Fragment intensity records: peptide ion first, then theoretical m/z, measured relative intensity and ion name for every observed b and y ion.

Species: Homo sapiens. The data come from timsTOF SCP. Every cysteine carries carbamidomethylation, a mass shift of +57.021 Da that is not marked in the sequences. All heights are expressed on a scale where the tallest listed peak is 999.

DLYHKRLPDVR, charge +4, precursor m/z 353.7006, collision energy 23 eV
813.437 = 164 [b6]
599.351 = 172 [y5]
592.338 = 401 [y9²⁺]
510.807 = 999 [y8²⁺]
486.267 = 410 [y4]
442.277 = 672 [y7²⁺]
407.222 = 434 [b6²⁺]
389.214 = 459 [y3]
274.187 = 893 [y2]

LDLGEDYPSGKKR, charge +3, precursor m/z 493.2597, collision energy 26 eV
1136.569 = 54 [y10]
1079.548 = 113 [y9]
950.505 = 166 [y8]
835.478 = 201 [y7]
682.844 = 348 [y12²⁺]
672.415 = 446 [y6]
625.330 = 436 [y11²⁺]
575.362 = 450 [y5]
568.788 = 999 [y10²⁺]
540.278 = 475 [y9²⁺]
528.266 = 186 [b5]
488.330 = 294 [y4]
475.756 = 299 [y8²⁺]
431.309 = 201 [y3]
418.243 = 803 [y7²⁺]
336.711 = 421 [y6²⁺]
303.214 = 353 [y2]
229.118 = 196 [b2]

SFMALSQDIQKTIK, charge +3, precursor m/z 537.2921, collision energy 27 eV
1060.600 = 252 [y9]
973.568 = 187 [y8]
845.509 = 520 [y7]
730.482 = 601 [y6]
688.384 = 772 [y12²⁺]
622.864 = 544 [y11²⁺]
617.398 = 317 [y5]
587.346 = 641 [y10²⁺]
550.269 = 73 [b5]
530.803 = 999 [y9²⁺]
489.340 = 179 [y4]
487.287 = 374 [y8²⁺]
437.185 = 763 [b4]
366.148 = 382 [b3]
361.245 = 414 [y3]
235.108 = 528 [b2]